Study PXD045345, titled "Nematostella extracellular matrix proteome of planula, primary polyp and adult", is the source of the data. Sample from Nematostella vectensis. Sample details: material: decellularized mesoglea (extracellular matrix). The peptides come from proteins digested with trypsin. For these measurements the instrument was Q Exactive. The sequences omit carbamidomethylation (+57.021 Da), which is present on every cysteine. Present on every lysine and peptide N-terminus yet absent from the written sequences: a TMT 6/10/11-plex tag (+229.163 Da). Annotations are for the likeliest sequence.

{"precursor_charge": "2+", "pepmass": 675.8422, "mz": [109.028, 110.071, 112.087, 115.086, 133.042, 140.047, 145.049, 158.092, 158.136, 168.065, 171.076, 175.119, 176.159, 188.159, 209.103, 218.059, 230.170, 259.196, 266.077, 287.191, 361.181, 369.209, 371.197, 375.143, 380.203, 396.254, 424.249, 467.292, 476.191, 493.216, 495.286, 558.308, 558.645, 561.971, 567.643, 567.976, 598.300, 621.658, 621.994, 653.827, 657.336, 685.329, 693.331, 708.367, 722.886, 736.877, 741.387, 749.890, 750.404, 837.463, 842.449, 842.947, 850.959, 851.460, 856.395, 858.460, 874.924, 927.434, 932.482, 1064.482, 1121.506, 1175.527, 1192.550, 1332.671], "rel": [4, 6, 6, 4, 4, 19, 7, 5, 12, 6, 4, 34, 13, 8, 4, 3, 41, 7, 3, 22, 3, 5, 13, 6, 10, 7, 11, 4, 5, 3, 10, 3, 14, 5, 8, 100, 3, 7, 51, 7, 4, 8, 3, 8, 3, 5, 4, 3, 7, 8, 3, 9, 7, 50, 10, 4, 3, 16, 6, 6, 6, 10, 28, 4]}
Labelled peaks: 110.07 = H immonium; 112.09 = R-NH3 immonium; 133.04 = C(cam) immonium; 158.09 = y1-NH3; 175.12 = y1; 230.17 = whole tag; 259.20 = a1; 287.19 = b1; 371.20 = b5-H2O^2; 375.14 = y3-NH3; 380.20 = b5^2; 396.25 = a2; 424.25 = b2; 467.29 = a3; 476.19 = y4-NH3; 493.22 = y4; 495.29 = b3; 693.33 = y6; 741.39 = b5-H2O; 856.40 = y7; 858.46 = b6; 927.43 = y8; 1064.48 = y9
Best hit: GHAYTVTGCR (prob. 0.99)
Mods: only the fixed ones
Monoisotopic mass: 1349.6713 Da
Explained intensity: 34%
Bond coverage: 7 of 9
Protein: Uncharacterized protein (NEMVEDRAFT_v1g243450, A7S7W7)
Neutral mass: 1349.670 Da
Order not fixed by the main ion series: T7-C9